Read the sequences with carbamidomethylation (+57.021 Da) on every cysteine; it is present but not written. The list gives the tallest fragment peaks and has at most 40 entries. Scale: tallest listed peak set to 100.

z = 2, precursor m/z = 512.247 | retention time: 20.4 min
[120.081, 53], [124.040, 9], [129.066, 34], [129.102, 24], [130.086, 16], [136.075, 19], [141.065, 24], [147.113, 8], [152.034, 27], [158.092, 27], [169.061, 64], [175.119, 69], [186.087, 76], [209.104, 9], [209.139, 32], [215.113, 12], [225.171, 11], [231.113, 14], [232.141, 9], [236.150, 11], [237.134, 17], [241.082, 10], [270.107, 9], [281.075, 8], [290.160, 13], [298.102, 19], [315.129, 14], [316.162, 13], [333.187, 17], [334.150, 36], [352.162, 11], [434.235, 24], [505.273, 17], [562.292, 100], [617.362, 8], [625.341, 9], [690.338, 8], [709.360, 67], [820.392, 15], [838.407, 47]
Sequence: GQEFGATTGR
How sure: 99%
Elemental formula: C42H66N14O16
Cleavages seen: 8 of 9
Protein: Adenylosuccinate synthetase (purA, B4F271)
Protein's organism: Proteus mirabilis
Residues whose order the peaks leave open: G1-Q2
Marked peaks:
175.12 → y1 +R
232.14 → y2 +G
333.19 → y3 +T
434.24 → y4 +T
505.27 → y5 +A
562.29 → y6 +G
709.36 → y7 +F
838.41 → y8 +E
186.09 → b2 +GQ
315.13 → b3 +E
215.11 → y2-NH3
316.16 → y3-NH3
820.39 → y8-H2O
169.06 → b2-NH3
298.10 → b3-NH3
158.09 → a2
129.07 → internal-GA
120.08 → immonium F

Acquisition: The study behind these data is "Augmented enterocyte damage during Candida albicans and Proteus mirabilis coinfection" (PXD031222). Organisms in this study: Candida albicans and Proteus mirabilis HI4320. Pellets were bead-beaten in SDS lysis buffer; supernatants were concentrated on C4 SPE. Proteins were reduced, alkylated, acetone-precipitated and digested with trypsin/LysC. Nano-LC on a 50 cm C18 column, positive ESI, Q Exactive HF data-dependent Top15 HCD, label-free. Experimental condition: strain: HI4320; medium: KBM cell culture medium; treatment: none (unconditioned medium); time: 5 h. The digesting enzyme was trypsin. These spectra were measured on Q Exactive HF.